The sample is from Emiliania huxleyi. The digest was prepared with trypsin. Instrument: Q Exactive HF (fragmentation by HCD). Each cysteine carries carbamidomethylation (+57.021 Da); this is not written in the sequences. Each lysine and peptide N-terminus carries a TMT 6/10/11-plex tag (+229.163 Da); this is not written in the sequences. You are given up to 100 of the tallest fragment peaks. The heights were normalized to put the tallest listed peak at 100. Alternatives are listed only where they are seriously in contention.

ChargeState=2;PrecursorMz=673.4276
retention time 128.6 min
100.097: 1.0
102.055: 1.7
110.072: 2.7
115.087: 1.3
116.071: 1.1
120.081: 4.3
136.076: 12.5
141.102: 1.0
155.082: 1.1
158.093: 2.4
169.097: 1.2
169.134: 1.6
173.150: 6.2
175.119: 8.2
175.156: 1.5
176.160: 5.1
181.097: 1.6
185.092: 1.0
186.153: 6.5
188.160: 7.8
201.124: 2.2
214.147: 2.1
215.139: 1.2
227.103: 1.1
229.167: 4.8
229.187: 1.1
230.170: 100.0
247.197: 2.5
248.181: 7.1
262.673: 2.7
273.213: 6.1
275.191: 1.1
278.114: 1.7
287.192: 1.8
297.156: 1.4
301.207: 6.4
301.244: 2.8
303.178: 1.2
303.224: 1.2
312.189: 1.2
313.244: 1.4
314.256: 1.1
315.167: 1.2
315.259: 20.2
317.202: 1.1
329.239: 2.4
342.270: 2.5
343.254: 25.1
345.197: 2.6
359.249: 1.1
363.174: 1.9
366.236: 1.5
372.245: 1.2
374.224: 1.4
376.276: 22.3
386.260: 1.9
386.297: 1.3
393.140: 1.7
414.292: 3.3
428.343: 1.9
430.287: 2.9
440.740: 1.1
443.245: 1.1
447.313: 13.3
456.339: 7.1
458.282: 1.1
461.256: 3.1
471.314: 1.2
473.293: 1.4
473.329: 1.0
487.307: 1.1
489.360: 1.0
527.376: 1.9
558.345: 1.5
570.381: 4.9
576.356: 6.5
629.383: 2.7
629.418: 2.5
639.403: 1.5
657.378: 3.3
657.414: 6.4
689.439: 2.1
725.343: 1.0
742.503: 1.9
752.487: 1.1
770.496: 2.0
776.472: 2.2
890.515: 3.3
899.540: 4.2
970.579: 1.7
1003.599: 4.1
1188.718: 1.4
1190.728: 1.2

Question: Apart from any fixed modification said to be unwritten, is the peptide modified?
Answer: None to report.

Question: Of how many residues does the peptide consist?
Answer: Peptide length = 8 residues.

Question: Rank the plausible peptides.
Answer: IINSIEAK - confident

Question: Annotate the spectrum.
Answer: 230.170 -> intact tag | 343.254 -> b1 | 376.276 -> y1 | 315.259 -> a1 | 447.313 -> y2 | 456.339 -> b2 | 576.356 -> y3 | 657.414 -> b4 | 570.381 -> b3 | 899.540 -> b6 | 1003.599 -> y7 | 890.515 -> y6 | 430.287 -> y2-NH3 | 629.418 -> a4 | 776.472 -> y5 | 689.439 -> y4 | 770.496 -> b5 | 742.503 -> a5 | 428.343 -> a2 | 102.055 -> imm(E) | 970.579 -> b7 | 558.345 -> y3-H2O | 639.403 -> b4-H2O | 297.156 -> int INS-H2O | 315.167 -> int INS | 752.487 -> b5-H2O | 359.249 -> y1-NH3

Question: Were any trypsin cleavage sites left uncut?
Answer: None.